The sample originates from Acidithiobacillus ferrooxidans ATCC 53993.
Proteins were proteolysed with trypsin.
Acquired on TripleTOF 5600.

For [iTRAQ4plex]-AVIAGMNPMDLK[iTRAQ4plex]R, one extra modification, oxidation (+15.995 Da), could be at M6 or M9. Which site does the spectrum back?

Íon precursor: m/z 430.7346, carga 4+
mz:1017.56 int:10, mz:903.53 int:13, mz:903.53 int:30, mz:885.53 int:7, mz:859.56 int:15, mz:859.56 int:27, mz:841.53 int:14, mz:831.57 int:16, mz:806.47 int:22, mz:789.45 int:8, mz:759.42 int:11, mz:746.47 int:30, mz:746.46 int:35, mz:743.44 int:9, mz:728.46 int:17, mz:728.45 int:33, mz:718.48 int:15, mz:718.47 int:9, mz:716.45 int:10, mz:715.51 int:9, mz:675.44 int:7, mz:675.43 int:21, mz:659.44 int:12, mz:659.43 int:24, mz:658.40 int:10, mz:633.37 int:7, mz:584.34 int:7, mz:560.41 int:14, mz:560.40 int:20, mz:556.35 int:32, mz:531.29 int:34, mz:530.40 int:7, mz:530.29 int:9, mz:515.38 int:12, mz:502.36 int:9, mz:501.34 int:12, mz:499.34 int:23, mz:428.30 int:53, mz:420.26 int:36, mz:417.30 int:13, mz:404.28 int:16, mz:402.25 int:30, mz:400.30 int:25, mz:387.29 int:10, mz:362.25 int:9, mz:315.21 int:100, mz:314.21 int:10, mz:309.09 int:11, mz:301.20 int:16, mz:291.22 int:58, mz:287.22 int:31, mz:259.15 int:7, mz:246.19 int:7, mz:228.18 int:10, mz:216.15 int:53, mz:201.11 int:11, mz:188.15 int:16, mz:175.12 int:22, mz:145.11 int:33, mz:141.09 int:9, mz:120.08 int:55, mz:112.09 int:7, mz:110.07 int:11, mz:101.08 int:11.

[iTRAQ4plex]-AVIAGM[Oxidation]NPMDLK[iTRAQ4plex]R, modified at M6. Ion evidence (y5 at 806.47, y6 at 903.53 and y7 at 1017.56) fits M6, not M9.

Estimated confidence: firm
Annotation:
145.11 tag ion
175.12 y1
188.15 a1
216.15 b1
287.22 a2
315.21 b2
400.30 a3
428.30 b3
499.34 b4
556.35 b5
560.40 y3
658.40 y4-NH3
675.43 y4
789.45 y5-NH3
806.47 y5
903.53 y6
1017.56 y7